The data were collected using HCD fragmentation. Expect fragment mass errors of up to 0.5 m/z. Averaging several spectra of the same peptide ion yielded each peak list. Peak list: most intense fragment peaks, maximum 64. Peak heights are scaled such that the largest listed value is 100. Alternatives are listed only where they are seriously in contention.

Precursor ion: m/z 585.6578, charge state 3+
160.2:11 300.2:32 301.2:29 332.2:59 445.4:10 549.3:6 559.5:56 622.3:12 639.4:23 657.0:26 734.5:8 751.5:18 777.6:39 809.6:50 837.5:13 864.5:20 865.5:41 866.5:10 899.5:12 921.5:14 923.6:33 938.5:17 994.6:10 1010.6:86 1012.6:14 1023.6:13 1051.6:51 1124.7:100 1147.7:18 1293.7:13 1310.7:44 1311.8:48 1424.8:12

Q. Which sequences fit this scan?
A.
#1 ALFLWNSNHIEGLIK	near certain

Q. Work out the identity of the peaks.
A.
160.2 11 none
300.2 32 none
301.2 29 none
332.2 59 b3
445.4 10 b4
549.3 6 none
559.5 56 y5
622.3 12 none
639.4 23 none
657.0 26 none
734.5 8 none
751.5 18 none
777.6 39 none
809.6 50 y7
837.5 13 none
864.5 20 none
865.5 41 none
866.5 10 none
899.5 12 none
921.5 14 none
923.6 33 y8
938.5 17 none
994.6 10 none
1010.6 86 y9
1012.6 14 none
1023.6 13 none
1051.6 51 none
1124.7 100 y10
1147.7 18 none
1293.7 13 y11-NH3
1310.7 44 y11
1311.8 48 none
1424.8 12 none

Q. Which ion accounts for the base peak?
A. m/z: 1124.7 | Ion: y10 | Description: the last 10 residues (NSNHIEGLIK), charge 1+

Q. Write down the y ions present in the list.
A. y5, y7, y8, y9, y10 and y11.

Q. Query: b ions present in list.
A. b3 and b4.

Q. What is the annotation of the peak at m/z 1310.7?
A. The peak at m/z 1310.7 is y11: the last 11 residues (WNSNHIEGLIK), charge 1+.